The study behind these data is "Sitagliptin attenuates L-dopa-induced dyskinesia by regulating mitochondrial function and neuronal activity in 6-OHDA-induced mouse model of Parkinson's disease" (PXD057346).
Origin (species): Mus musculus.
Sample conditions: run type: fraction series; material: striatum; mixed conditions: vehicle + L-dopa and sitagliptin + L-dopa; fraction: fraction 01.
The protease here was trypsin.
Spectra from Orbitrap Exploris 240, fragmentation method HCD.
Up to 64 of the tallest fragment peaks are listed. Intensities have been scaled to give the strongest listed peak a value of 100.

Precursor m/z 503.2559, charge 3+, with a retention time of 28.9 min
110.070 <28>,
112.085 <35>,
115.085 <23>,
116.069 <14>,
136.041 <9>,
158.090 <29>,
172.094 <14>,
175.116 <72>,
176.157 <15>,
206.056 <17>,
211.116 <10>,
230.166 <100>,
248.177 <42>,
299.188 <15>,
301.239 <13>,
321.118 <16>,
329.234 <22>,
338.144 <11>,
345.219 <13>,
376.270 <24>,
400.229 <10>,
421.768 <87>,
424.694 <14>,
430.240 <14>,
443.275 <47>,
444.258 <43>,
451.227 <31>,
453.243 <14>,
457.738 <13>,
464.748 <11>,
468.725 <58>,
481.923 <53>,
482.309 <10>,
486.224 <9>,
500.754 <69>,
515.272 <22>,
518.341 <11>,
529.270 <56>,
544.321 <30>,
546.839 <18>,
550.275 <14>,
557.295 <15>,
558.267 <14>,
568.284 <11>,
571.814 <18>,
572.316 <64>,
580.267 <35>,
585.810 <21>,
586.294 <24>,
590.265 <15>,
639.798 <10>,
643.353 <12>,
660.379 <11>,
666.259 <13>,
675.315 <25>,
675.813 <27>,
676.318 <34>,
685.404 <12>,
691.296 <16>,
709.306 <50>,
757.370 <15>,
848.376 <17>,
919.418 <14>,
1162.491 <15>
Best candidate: (tmt)-VNEAREELM(diox)R
Certainty: 0.90
Mods: a TMT 6/10/11-plex tag on the N-terminus and dioxidation on M9
Chemical formula: C58[13C]4H107N18[15N]O22S
Mass error: -13.6 ppm
Explained intensity: 50%
Backbone bonds with an ion: 9 of 9
Identified fragments:
- y1, 175.116
- y2, 338.144
- y3, 451.227
- y4, 580.267
- y5, 709.306
- y7 2+, 468.725
- y9 2+, 590.265
- b1, 329.234
- b2, 443.275
- b3, 572.316
- b4, 643.353
- b5 2+, 400.229
- b6 2+, 464.748
- b7 2+, 529.270
- b8 2+, 585.810
- y1-NH3, 158.090
- y2-NH3, 321.118
- y5-H2O, 691.296
- y6-NH3, 848.376
- y6-NH3 2+, 424.694
- y7-NH3, 919.418
- y9-NH3, 1162.491
- a1, 301.239
- a3, 544.321
- int(EARE), 486.224
- imm(R-NH3), 112.085
- whole tag, 230.166